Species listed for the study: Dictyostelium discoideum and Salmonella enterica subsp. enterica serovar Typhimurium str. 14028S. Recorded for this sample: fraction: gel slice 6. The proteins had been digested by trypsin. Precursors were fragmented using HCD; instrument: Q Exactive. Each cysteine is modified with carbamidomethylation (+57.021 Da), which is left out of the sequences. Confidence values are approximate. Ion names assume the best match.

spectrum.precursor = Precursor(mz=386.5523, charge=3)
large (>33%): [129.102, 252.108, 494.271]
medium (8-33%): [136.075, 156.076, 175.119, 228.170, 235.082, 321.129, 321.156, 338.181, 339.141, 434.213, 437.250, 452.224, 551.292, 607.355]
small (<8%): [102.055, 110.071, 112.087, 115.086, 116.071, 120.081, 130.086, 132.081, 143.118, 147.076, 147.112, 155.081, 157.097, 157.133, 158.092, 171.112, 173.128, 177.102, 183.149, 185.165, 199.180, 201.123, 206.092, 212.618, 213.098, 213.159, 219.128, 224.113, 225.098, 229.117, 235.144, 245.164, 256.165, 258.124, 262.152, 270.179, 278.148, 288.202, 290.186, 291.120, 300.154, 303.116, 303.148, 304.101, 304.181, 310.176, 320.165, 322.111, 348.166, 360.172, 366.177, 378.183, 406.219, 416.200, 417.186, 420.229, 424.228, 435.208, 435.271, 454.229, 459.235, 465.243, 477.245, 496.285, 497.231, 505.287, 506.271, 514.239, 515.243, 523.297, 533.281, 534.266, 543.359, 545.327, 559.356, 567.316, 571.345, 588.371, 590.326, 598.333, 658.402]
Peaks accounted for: 175.119 = y1, 338.181 = y2, 437.250 = y3, 219.128 = y3²⁺, 494.271 = y4, 607.355 = y5, 304.181 = y5²⁺, 252.108 = b2, 339.141 = b3, 452.224 = b4, 551.292 = b5, 158.092 = y1-NH3, 321.156 = y2-NH3, 477.245 = y4-NH3, 590.326 = y5-NH3, 235.082 = b2-NH3, 321.129 = b3-H2O, 322.111 = b3-NH3, 434.213 = b4-H2O, 533.281 = b5-H2O, 534.266 = b5-NH3, 224.113 = a2, 424.228 = a4, 523.297 = a5, 129.102 = GV-CO internal, 143.118 = IG-CO internal, 157.097 = GV internal, 171.112 = IG internal, 173.128 = SL-CO internal, 185.165 = LV-CO internal, 201.123 = SL internal, 213.159 = LV internal, 225.098 = HS internal, 270.179 = VIG internal, 110.071 = immonium H, 112.087 = immonium R-NH3, 136.075 = immonium Y
First choice: NHSLVIGVYR
Est. probability: 0.99
Explained intensity: 74% | Bond coverage: 8 of 9 | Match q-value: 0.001 | From protein: rRNA 2'-O-methyltransferase fibrillarin (fbl, Q55CW0) | Residues: 318-327 | Taxon: Dictyostelium discoideum